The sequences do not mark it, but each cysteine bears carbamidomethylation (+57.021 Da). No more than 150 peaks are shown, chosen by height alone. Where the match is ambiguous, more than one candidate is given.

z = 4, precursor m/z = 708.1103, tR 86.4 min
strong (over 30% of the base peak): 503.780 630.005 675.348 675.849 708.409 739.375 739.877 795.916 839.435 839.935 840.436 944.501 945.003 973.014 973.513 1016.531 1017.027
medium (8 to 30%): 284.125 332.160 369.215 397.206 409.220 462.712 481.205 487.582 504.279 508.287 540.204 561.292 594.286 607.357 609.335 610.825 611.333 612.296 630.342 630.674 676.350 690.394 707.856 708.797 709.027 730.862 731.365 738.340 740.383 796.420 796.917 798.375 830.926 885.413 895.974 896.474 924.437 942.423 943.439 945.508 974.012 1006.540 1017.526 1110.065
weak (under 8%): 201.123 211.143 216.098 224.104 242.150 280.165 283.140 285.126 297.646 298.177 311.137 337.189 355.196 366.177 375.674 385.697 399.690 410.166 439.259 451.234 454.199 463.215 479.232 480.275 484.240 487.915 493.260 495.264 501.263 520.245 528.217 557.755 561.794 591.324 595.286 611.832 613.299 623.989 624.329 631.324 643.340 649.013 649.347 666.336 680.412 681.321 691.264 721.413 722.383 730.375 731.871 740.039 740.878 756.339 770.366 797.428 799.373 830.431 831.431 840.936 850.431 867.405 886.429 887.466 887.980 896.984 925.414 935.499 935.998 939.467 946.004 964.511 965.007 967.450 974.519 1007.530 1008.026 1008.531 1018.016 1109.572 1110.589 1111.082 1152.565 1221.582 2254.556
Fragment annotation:
- 721.413: y6
- 439.259: y7^2 +R
- 1006.540: y8 +E
- 503.780: y8^2
- 561.292: y9^2 +D
- 610.825: y10^2 +V
- 675.348: y11^2 +E
- 739.375: y12^2 +Q
- 493.260: y12^3
- 795.916: y13^2 +L
- 839.435: y14^2 +S
- 895.974: y15^2 +L
- 944.501: y16^2 +P
- 630.005: y16^3
- 973.014: y17^2 +G
- 649.013: y17^3
- 1016.531: y18^2 +S
- 1109.572: y19^2 +W
- 740.039: y19^3
- 284.125: b3 +PAD
- 397.206: b4 +I
- 484.240: b5 +S
- 612.296: b6 +Q
- 798.375: b7 +W
- 885.413: b8 +S
- 942.423: b9 +G
- 1152.565: b11 +PL
- 495.264: y8-17^2
- 666.336: y11-18^2
- 730.375: y12-18^2
- 730.862: y12-17^2
- 830.431: y14-18^2
- 830.926: y14-17^2
- 887.466: y15-17^2
- 935.499: y16-18^2
- 935.998: y16-17^2
- 964.511: y17-17^2
- 1007.530: y18-18^2
- 594.286: b6-18
- 867.405: b8-18
- 925.414: b9-17
- 1221.582: b12-18
- 369.215: a4
- 201.123: internal IS
- 211.143: internal PL
- 216.098: internal SQ
- 242.150: internal LQ
- 280.165: internal PLS-18
- 298.177: internal PLS
- 355.196: internal SGPL
- 285.126: b3+i
- 504.279: y8^2+i
- 561.794: y9^2+i
- 595.286: b6-18+i
- 613.299: b6+i
- 630.342: y16^3+i
- 630.674: y16^3+2i
- 649.347: y17^3+i
- 675.849: y11^2+i
- 676.350: y11^2+2i
- 731.365: y12-17^2+i
- 731.871: y12-17^2+2i
- 739.877: y12^2+i
- 740.383: y12^2+2i
- 740.878: y12^2+3i
- 796.420: y13^2+i
- 796.917: y13^2+2i
- 799.373: b7+i
- 831.431: y14-17^2+i
- 839.935: y14^2+i
- 840.436: y14^2+2i
- 840.936: y14^2+3i
- 896.474: y15^2+i
- 896.984: y15^2+2i
- 945.003: y16^2+i
- 945.508: y16^2+2i
- 946.004: y16^2+3i
- 965.007: y17-17^2+i
- 973.513: y17^2+i
- 974.012: y17^2+2i
- 974.519: y17^2+3i
- 1008.026: y18-18^2+i
- 1008.531: y18-18^2+2i
- 1017.027: y18^2+i
- 1017.526: y18^2+2i
- 1110.065: y19^2+i
Assignment: PADISQWSGPLSLQEVDERPQHALR
How sure: 99%
Not ruled out: none found
Modifications: none
Chemical formula: C123H193N37O40
Monoisotopic mass: 2828.4206 Da
Intensity explained: 77%
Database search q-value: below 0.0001
Order not fixed by the main ion series: P1-D3, P20-R25

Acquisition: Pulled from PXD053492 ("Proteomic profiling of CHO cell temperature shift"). The sample analysed here came from Cricetulus griseus. Sample conditions: strain: CHO-K1 (monoclonal antibody producing); material: cells; medium: SFM-II; treatment: temperature shift to 31 °C. Enzymatic digestion was performed using trypsin. Acquisition: HCD on Orbitrap Eclipse.